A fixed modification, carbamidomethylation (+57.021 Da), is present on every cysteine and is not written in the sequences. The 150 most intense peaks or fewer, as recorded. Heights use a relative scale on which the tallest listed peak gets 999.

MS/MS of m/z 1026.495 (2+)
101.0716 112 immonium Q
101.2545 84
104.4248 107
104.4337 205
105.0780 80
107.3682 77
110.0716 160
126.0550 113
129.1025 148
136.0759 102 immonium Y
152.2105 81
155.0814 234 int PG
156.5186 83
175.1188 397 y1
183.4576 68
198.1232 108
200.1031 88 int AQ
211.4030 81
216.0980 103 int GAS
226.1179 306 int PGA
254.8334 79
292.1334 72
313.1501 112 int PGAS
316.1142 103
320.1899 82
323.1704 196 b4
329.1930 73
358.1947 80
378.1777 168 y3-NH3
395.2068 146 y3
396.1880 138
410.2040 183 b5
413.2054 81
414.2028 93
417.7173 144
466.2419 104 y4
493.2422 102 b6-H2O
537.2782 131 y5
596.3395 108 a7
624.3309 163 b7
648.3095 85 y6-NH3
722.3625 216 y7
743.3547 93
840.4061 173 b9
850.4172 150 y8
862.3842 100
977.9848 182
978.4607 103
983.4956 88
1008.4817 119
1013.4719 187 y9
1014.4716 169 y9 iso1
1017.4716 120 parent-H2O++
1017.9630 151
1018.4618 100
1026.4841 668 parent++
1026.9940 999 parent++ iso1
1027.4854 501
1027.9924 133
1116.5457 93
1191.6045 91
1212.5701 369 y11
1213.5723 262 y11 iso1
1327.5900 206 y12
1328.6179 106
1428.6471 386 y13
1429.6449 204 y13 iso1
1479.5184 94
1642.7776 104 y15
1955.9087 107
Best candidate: PPGASTITDAQYQGQAAGYR (0.99)
Modified residues: none | Formula: C88H134N26O31 | Intensity explained: 62% | Cleavages seen: 12 of 19 | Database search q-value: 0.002 | Protein match: N-acetyltransferase YedL (L490_4259, A0ABR4RIH7) | Observed mass: 2050.975 Da | Peptide ends: one end was not made by the enzyme | Residues the ladder does not order: P1-A4, T6-I7, A10-Q11, G14-Q15, G18-Y19

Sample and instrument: Species of origin: Bordetella bronchiseptica. Enzyme: trypsin. Acquisition instrument: Q Exactive.